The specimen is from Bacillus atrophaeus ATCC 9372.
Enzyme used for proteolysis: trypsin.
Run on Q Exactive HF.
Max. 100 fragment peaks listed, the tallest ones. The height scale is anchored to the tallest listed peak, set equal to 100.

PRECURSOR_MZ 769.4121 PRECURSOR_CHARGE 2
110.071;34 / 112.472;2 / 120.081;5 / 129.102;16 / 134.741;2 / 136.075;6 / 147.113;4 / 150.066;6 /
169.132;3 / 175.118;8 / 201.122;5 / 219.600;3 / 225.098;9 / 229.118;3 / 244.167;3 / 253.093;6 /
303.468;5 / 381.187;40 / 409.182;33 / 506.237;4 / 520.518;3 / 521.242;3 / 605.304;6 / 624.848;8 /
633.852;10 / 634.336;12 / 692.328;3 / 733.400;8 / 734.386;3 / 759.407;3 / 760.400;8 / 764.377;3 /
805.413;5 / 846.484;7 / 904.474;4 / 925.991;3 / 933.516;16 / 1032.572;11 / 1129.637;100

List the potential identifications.
  GVDHPVSLVLQMSR (confident)

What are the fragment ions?
110.071 → imm(H)
129.102 → a2
175.118 → y1
201.122 → internal SL
225.098 → internal DH-CO
253.093 → internal DH
381.187 → a4
409.182 → b4
506.237 → b5
521.242 → y4
605.304 → b6
624.848 → y11-H2O++
633.852 → y11++
634.336 → y5
692.328 → b7
733.400 → y6
760.400 → precursor-H2O++
805.413 → b8
846.484 → y7
904.474 → b9
933.516 → y8
1032.572 → y9
1129.637 → y10